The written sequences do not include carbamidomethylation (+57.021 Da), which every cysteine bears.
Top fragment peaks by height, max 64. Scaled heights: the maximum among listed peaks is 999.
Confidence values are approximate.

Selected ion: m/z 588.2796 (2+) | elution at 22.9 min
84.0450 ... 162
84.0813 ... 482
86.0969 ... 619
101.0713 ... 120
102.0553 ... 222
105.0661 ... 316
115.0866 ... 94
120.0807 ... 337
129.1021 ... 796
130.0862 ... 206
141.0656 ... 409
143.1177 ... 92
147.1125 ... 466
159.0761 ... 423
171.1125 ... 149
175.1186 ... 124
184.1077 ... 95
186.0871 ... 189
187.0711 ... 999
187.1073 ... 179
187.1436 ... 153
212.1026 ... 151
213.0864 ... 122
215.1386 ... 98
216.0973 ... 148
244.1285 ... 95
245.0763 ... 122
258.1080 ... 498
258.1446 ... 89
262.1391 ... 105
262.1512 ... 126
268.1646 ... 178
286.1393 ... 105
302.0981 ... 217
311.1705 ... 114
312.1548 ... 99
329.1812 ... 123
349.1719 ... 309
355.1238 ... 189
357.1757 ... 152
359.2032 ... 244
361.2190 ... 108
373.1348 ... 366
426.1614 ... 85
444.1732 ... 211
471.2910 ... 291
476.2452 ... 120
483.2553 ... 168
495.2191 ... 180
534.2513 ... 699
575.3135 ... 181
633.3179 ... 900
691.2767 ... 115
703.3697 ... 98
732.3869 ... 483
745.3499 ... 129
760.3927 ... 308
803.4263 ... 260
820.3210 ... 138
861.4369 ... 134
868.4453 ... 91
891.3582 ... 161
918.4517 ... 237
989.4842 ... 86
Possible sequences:
- ADADAVVGQSDK (very high)
Modifications: none
Molecular formula: C47H78N14O21
Calculated mass: 1174.5466 Da
Intensity explained: 60%
Bond coverage: 9 of 11
Precursor neutral mass: 1174.545 Da
Order taken from the database: A1-D2, G8-Q9
Peak annotations:
84.0450,immonium Q-17
84.0813,immonium K-17
101.0713,immonium Q
129.1021,y1-18
130.0862,y1-17
143.1177,AV-28 internal
147.1125,y1
159.0761,a2
171.1125,AV internal
186.0871,GQ internal
187.0711,b2
216.0973,QS internal
244.1285,y2-18
258.1080,b3
262.1391,y2
286.1393,DAV internal
302.0981,DAD internal
349.1719,y3
355.1238,b4-18
357.1757,ADAV internal
373.1348,b4
426.1614,b5-18
444.1732,b5
534.2513,y5
633.3179,y6
732.3869,y7
803.4263,y8
918.4517,y9
989.4842,y10

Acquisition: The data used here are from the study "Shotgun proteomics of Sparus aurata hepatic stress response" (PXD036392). The sample was obtained from Sparus aurata. Conditions of this sample: material: liver; trial: overcrowding; time: 54 days. Digest: trypsin. Measurements were performed with Q Exactive as the instrument.